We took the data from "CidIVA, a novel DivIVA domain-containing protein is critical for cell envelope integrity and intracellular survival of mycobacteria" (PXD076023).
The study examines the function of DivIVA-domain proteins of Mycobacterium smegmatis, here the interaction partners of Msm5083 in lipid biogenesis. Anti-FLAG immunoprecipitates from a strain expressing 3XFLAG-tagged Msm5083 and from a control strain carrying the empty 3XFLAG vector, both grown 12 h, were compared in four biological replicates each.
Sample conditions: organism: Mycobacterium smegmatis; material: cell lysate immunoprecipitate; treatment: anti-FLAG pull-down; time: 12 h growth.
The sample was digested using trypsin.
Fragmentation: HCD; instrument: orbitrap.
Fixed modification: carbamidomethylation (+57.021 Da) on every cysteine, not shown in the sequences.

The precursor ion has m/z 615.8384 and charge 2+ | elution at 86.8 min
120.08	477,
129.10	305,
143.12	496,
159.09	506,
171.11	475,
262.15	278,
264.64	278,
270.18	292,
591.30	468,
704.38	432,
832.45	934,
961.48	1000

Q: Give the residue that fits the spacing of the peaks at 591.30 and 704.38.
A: The separation is 113.08, consistent with leucine or isoleucine (L/I) at residue mass 113.08.

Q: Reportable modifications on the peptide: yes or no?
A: No, none to report.

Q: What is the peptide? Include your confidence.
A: GLVEQLLESSR (firm, 99%)

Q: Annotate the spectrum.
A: 262.15 -> y2; 591.30 -> y5; 704.38 -> y6; 832.45 -> y7; 961.48 -> y8; 171.11 -> b2; 270.18 -> b3; 143.12 -> a2

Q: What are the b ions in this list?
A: b2 and b3.

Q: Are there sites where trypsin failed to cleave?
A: None were missed.